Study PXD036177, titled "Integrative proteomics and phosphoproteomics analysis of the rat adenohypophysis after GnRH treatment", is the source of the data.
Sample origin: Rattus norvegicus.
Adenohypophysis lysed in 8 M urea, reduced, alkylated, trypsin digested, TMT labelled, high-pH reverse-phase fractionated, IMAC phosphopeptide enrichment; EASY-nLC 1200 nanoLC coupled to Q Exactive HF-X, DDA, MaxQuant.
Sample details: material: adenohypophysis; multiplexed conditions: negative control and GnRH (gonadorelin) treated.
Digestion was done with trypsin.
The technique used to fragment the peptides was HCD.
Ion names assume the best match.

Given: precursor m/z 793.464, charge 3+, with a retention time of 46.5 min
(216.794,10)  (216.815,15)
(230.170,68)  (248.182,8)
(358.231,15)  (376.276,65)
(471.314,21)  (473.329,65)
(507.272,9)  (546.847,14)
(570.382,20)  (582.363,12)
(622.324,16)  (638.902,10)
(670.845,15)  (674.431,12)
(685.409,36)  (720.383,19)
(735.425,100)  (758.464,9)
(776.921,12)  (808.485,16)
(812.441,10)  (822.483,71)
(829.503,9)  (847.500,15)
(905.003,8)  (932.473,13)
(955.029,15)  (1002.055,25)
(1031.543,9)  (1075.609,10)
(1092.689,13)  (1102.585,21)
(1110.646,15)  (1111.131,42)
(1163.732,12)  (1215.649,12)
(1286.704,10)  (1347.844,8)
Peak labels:
  376.276 y1 +K[+229.1629]
  735.425 y4 +PFD
  1092.689 y5 +K[+229.1629]
  546.847 y5++
  1163.732 y6 +A
  582.363 y6++
  638.902 y7++ +L
  1347.844 y8 +A
  674.431 y8++
  847.500 y11++ +C[+57.0215]SV
  905.003 y12++ +D
  358.231 b2 +[+229.1629]-GA
  471.314 b3 +L
  570.382 b4 +V
  685.409 b5 +D
  932.473 b7 +C[+57.0215]S
  1031.543 b8 +V
  1102.585 b9 +A
  1215.649 b10 +L
  1286.704 b11 +A
  822.483 b12++ +K[+229.1629]
  1002.055 b15++ +PFD
  758.464 y10-H2O++
  230.170 tag ion
Assignment: [+229.1629]-GALVDC[+57.0215]SVALAK[+229.1629]PFDK[+229.1629]
Confidence: 99%
Not ruled out: -
Modifications: a TMT 6/10/11-plex tag on the N-terminus, carbamidomethylation on C6, a TMT 6/10/11-plex tag on K12 and a TMT 6/10/11-plex tag on K16; Theoretical neutral mass: 2377.3648 Da; Bonds covered: 11 of 15; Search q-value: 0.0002; Neutral mass: 2377.370 Da; Order taken from the database: G1-A2, C6-S7, P13-D15